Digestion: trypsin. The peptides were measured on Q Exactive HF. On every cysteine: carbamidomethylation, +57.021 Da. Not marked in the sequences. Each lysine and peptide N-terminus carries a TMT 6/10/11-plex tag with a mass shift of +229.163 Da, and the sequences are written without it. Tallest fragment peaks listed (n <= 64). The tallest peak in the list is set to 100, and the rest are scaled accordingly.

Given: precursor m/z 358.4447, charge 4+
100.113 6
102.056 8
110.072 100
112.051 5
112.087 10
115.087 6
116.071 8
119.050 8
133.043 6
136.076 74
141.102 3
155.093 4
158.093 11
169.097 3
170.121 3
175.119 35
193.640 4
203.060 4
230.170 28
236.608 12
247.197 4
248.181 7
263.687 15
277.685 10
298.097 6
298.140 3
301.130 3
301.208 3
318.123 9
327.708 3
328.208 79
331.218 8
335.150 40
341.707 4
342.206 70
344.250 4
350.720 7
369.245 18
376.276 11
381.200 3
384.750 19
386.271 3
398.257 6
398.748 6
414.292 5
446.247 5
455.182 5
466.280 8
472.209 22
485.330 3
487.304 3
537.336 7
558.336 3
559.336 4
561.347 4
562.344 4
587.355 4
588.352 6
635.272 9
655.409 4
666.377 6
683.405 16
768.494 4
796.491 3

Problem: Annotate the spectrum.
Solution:
175.119 y1
335.150 y2
472.209 y3
236.608 y3 2+
635.272 y4
386.271 b1
193.640 b1 2+
277.685 b3 2+
683.405 b4
342.206 b4 2+
796.491 b5
398.748 b5 2+
158.093 y1-NH3
318.123 y2-NH3
455.182 y3-NH3
537.336 b3-NH3
666.377 b4-NH3
655.409 a4
768.494 a5
141.102 PA-CO internal
169.097 PA internal
298.097 HC internal
298.140 PAE internal
301.130 YH internal
102.056 imm(E)
110.072 imm(H)
112.087 imm(R-NH3)
133.043 imm(C(cam))
136.076 imm(Y)
230.170 intact tag

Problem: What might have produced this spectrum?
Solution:
* RPAEIYHCR	secure

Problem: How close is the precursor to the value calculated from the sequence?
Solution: The mass error is +3.2 ppm, as the calculated m/z is 358.4436.

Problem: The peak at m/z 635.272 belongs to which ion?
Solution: m/z 635.272: y4, the last 4 residues (YHCR), charge 1+.